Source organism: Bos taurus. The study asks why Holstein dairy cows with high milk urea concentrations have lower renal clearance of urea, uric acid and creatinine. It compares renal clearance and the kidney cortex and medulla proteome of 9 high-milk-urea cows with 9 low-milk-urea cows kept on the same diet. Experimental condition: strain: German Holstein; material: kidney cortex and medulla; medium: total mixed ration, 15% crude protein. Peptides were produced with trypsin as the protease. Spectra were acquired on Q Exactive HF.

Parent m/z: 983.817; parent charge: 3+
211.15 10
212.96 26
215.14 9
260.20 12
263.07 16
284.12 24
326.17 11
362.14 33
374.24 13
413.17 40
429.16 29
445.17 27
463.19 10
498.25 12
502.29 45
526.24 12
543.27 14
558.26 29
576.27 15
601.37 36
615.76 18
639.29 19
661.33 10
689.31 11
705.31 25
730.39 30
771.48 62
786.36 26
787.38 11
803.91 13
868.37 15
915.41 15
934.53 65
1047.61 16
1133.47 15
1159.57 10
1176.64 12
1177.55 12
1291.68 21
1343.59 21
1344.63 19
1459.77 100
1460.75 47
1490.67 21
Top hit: M(ox)DVTIEPSEDPLFPADELYGIVGANLK (0.99)
Molecular formula: C132H205N29O45S
Calculated mass: 2948.4365 Da
Intensity explained: 75%
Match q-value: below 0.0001
Protein match: Methylcrotonoyl-CoA carboxylase beta chain, mitochondrial (MCCC2, E1BPP6)
Protein's organism: Bos taurus
Neutral mass: 2948.429 Da
Order not fixed by the main ion series: M1-D2, P7-D10, P11-L12, P14-A15, G20-I21, G23-A24, L26-K27
Fragment matches: PL internal 211.15, TI internal 215.14, y2+ 260.20, b2+ 263.07, PAD internal 284.12, DPL internal 326.17, b3+ 362.14, y3+ 374.24, PADE internal 413.17, PSED internal 429.16, b4-H2O+ 445.17, b4+ 463.19, y5+ 502.29, b5-H2O+ 558.26, b5+ 576.27, y6+ 601.37, PSEDPL internal 639.29, PADELY internal 689.31, b6+ 705.31, y14++ 730.39, y8+ 771.48, y9+ 934.53, y10+ 1047.61, b10+ 1133.47, y11+ 1176.64, y12+ 1291.68, b12+ 1343.59, y14+ 1459.77, b13+ 1490.67